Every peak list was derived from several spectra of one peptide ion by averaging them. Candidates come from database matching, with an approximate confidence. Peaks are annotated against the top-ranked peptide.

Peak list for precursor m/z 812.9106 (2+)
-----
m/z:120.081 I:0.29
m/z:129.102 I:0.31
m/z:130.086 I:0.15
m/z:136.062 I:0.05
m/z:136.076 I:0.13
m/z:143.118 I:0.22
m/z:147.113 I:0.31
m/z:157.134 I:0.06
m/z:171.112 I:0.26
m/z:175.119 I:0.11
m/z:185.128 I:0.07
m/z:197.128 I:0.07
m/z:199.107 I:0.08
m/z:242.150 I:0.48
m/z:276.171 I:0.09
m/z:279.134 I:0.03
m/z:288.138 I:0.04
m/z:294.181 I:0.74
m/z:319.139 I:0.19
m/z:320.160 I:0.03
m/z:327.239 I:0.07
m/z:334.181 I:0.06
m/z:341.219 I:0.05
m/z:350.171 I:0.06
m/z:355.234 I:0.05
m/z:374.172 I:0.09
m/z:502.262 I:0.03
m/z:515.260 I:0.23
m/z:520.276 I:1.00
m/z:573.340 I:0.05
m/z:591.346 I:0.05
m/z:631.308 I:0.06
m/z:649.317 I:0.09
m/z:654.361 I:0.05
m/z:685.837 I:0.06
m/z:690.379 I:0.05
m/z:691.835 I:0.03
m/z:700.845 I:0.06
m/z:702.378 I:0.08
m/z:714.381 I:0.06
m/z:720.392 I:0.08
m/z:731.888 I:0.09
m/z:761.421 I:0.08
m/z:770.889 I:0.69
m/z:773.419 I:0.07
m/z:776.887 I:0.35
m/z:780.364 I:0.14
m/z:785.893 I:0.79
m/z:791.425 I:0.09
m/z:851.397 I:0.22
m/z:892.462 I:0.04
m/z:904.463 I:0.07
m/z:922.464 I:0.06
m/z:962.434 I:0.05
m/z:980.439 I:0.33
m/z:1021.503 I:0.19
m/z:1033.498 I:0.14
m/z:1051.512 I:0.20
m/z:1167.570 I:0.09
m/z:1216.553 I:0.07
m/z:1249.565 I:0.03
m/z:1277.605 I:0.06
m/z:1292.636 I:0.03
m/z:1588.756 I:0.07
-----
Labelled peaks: 520.276 y4 | 294.181 y2 | 242.150 b3 | 980.439 y8 | 147.113 y1 | 129.102 y1-H2O | 120.081 imm F | 171.112 b2 | 143.118 a2 | 851.397 y7 | 130.086 y1-NH3 | 780.364 y6 | 374.172 int. PEF | 276.171 y2-H2O | 649.317 y5 | 327.239 a4 | 185.128 int. AL | 631.308 y5-H2O | 157.134 int. AL-CO | 355.234 b4 | 962.434 y8-H2O | 502.262 y4-H2O
Top hit: AVALK[Hex]EAMEPEFK (secure, 99%)
Modified residues: a hexose on K5; Monoisotopic mass: 1623.8066 Da; Intensity explained: 51%; Backbone bonds with an ion: 10 of 12; Source protein: Serine hydroxymethyltransferase (glyA, P0A825); Position in protein: 273-285; Order not fixed by the main ion series: A1-V2, P10-E11

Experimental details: Species of origin: Escherichia coli. Peptide fragmentation: HCD.